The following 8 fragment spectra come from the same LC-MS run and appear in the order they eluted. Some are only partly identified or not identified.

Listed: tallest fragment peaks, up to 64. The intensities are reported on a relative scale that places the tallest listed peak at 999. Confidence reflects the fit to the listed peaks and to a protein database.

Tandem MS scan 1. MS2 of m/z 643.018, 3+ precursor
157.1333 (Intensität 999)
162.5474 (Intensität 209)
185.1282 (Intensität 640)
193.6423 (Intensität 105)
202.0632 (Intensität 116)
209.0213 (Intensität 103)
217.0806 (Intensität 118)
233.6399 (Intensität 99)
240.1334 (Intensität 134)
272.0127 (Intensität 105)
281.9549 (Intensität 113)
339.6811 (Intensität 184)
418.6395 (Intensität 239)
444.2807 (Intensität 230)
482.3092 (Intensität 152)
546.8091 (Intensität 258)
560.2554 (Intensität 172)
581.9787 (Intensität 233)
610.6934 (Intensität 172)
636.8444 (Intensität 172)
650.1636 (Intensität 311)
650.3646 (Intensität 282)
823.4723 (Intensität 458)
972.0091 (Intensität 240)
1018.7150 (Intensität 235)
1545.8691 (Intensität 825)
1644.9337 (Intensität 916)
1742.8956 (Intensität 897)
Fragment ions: 444.2807 [y4] | 636.8444 [y11^2+] | 1742.8956 [y15] | 185.1282 [b2] | 650.3646 [y6-98] | 1545.8691 [y14-98] | 1644.9337 [y15-98] | 157.1333 [a2]
Best match: ALVDQKPSVIKHS[+79.9663]PTVK
Assignment confidence: probable
Theoretical neutral mass: 1926.0340 Da
Order taken from the database: A1-L2, V3-K6, P7-S13, P14-K17

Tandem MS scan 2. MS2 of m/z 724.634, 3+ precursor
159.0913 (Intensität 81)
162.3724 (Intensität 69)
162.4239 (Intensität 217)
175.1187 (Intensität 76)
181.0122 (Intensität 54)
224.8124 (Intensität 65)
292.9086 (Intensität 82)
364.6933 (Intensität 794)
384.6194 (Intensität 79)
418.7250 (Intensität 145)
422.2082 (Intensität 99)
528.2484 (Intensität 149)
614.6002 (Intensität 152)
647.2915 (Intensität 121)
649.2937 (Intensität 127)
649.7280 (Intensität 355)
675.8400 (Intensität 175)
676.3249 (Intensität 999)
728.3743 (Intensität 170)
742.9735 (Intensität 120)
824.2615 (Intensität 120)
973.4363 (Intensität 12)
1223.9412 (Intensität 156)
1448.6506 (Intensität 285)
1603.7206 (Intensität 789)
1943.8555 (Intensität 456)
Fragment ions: 175.1187 [y1] | 728.3743 [y6] | 364.6933 [y6^2+] | 422.2082 [y7^2+] | 528.2484 [y9^2+] | 1603.7206 [y14] | 973.4363 [y17-98^2+] | 159.0913 [W immonium]
Best match: AGSWS[+79.9663]PEGQHPDDPADNRR
Assignment confidence: likely
Not ruled out: AGS[+79.9663]WSPEGQHPDDPADNRR, unlikely

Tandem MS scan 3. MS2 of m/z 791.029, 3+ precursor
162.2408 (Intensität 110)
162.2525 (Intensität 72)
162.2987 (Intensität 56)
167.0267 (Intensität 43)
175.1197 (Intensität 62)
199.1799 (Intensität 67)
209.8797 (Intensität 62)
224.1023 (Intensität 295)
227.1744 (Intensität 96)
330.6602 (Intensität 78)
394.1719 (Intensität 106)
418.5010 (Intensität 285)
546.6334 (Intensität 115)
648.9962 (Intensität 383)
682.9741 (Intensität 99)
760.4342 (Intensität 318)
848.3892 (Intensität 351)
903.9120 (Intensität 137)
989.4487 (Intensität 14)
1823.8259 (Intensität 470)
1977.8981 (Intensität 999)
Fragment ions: 175.1197 [y1] | 760.4342 [y7] | 848.3892 [y16^2+] | 1823.8259 [y17] | 1977.8981 [y19] | 989.4487 [y19^2+] | 227.1744 [b2] | 394.1719 [b3] | 903.9120 [y17-17^2+] | 199.1799 [a2]
Best match: LLS[+79.9663]PGQNSSTSEDNTGEGTIKR
Assignment confidence: probable
Theoretical neutral mass: 2370.0700 Da
Order taken from the database: P4-G5, N7-T15, G16-K21

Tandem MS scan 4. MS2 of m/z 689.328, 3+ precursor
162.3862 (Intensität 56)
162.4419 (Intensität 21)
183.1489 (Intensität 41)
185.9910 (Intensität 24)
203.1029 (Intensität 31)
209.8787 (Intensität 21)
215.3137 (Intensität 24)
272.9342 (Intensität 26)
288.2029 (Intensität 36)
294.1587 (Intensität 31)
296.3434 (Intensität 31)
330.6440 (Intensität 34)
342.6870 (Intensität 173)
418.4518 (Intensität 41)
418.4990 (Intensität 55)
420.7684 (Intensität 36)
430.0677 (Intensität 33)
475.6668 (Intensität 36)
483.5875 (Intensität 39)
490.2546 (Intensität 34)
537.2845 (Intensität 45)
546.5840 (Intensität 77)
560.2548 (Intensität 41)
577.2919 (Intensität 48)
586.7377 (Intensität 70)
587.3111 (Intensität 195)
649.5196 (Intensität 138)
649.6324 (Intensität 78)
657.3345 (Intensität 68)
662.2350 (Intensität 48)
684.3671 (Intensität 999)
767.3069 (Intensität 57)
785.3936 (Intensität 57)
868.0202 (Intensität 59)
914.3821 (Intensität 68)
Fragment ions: 490.2546 [y5] | 587.3111 [y6] | 294.1587 [y6^2+] | 684.3671 [y7] | 342.6870 [y7^2+] | 767.3069 [b6] | 914.3821 [b7] | 586.7377 [b10^2+]
Best match: RDS[+79.9663]LTNFSNGPLPPGGQTK
Assignment confidence: possible
Not ruled out: RDSLT[+79.9663]NFSNGPLPPGGQTK, unlikely

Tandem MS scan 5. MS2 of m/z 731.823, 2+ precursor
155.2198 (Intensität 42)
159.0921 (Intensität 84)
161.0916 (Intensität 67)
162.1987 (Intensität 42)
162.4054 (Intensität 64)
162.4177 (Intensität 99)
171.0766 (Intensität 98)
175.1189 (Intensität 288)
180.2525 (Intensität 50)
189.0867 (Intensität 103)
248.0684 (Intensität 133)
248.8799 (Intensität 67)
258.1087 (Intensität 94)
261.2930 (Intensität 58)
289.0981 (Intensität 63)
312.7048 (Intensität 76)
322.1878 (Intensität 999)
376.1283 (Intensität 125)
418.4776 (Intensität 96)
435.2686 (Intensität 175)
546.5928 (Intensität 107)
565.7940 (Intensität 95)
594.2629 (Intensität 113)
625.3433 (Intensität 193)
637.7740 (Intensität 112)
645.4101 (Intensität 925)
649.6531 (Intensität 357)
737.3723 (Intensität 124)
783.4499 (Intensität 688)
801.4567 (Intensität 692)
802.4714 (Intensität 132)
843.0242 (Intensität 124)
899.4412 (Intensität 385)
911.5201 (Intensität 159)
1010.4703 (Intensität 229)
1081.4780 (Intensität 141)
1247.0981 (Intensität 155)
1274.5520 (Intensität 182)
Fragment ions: 175.1189 [y1] | 322.1878 [y2] | 435.2686 [y3] | 645.4101 [y5] | 899.4412 [y7] | 594.2629 [y9^2+] | 1274.5520 [y10] | 637.7740 [y10^2+] | 189.0867 [b2] | 801.4567 [y7-98] | 1010.4703 [y8-17] | 171.0766 [b2-18] | 258.1087 [b3-18] | 161.0916 [a2] | 248.0684 [internal SC[+57.0215]] | 289.0981 [internal C[+57.0215]Q] | 376.1283 [internal SC[+57.0215]Q]
Best match: STSC[+57.0215]QSS[+79.9663]PLIFR
Assignment confidence: probable
Not ruled out: STSC[+57.0215]QS[+79.9663]SPLIFR, unlikely
Theoretical neutral mass: 1461.6323 Da
Order taken from the database: S1-T2, C4-Q5, S6-S7, P8-L9

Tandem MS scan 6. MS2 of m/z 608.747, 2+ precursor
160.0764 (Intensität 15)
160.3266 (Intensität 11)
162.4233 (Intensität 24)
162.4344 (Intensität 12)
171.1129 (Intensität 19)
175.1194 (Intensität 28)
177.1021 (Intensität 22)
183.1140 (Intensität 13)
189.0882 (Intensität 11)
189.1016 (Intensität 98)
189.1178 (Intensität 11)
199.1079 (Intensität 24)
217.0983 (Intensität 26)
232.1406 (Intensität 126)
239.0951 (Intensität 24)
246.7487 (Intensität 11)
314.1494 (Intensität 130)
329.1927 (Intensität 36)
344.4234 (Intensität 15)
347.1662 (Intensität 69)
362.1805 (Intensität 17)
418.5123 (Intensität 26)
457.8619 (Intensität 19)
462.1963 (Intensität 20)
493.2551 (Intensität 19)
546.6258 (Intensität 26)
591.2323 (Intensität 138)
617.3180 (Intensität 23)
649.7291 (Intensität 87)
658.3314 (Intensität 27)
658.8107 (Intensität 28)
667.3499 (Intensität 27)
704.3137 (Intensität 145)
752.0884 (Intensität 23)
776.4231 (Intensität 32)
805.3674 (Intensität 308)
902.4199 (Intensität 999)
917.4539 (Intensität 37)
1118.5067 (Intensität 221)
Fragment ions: 175.1194 [y1] | 232.1406 [y2] | 347.1662 [y3] | 462.1963 [y4] | 591.2323 [y5] | 704.3137 [y6] | 805.3674 [y7] | 902.4199 [y8] | 217.0983 [b2-98] | 314.1494 [b3-98] | 171.1129 [internal PT-28] | 199.1079 [internal PT]
Best match: S[+79.9663]FPTLEDDGR
Assignment confidence: confident
Theoretical neutral mass: 1215.4809 Da
Order taken from the database: S1-F2

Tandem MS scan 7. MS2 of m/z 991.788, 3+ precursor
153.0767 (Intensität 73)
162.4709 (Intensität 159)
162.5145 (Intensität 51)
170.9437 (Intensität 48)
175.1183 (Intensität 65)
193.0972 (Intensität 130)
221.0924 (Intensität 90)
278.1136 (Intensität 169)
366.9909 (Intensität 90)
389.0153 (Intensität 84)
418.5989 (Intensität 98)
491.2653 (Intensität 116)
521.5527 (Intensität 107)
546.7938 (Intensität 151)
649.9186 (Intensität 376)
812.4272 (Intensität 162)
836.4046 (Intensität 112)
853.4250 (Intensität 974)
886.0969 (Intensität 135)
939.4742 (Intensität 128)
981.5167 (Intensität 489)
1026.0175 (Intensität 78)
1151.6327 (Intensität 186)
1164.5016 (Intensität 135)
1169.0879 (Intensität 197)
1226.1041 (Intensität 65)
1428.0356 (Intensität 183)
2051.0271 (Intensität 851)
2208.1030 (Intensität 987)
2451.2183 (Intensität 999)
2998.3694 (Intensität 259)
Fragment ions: 175.1183 [y1] | 853.4250 [y8] | 981.5167 [y9] | 491.2653 [y9^2+] | 1151.6327 [y11] | 221.0924 [b2] | 278.1136 [b3] | 836.4046 [y8-17] | 2051.0271 [y20-98] | 1026.0175 [y20-98^2+] | 1169.0879 [y24-98^2+] | 2451.2183 [y26-98] | 1226.1041 [y26-98^2+] | 1164.5016 [b25-18^2+] | 193.0972 [a2]
Best match: GYGFGGGAGTLS[+79.9663]MDTGEALGIKPAGQTSHR
Assignment confidence: possible
Not ruled out: GYGFGGGAGTLSMDT[+79.9663]GEALGIKPAGQTSHR, unlikely; GYGFGGGAGT[+79.9663]LSMDTGEALGIKPAGQTSHR, unlikely

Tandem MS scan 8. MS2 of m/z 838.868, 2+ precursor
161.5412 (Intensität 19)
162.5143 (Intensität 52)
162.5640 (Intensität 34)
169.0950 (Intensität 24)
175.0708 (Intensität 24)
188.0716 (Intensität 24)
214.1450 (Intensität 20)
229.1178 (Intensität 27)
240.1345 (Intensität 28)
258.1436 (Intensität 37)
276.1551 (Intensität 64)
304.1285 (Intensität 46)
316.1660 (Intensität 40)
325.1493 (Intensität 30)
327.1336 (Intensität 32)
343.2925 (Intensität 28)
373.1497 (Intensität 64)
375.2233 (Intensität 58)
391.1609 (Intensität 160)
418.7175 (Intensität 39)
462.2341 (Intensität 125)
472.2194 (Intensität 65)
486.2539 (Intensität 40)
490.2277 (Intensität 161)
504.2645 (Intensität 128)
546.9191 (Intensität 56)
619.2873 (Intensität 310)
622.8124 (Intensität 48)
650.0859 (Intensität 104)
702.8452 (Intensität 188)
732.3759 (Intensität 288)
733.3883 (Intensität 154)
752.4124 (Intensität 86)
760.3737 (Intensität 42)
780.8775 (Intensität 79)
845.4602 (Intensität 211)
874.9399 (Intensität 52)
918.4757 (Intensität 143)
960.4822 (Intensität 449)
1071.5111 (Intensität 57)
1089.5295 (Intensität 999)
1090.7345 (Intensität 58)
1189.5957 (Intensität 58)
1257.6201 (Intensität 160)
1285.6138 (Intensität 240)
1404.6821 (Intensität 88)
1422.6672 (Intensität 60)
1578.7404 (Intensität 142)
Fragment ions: 276.1551 [y2] | 375.2233 [y3] | 504.2645 [y4] | 619.2873 [y5] | 732.3759 [y6] | 845.4602 [y7] | 960.4822 [y8] | 1089.5295 [y9] | 175.0708 [b2] | 258.1436 [y2-18] | 486.2539 [y4-18] | 1071.5111 [y9-18] | 1257.6201 [y11-98] | 1404.6821 [y12-98] | 702.8452 [y12-98^2+] | 304.1285 [b3-18] | 391.1609 [b4-98] | 490.2277 [b5-98] | 229.1178 [internal VE]
Best match: SSFS[+79.9663]VEDLLDEVEK
Assignment confidence: confident
Theoretical neutral mass: 1675.7230 Da
Order taken from the database: F3-V5, E13-K14

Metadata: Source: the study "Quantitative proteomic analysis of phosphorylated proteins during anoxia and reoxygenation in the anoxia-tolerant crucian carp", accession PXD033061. The sample analysed here came from Carassius carassius. The sample: material: brain; extract: phosphopeptides (TiO2 enrichment). The peptides come from proteins digested with trypsin. Acquired on Q Exactive.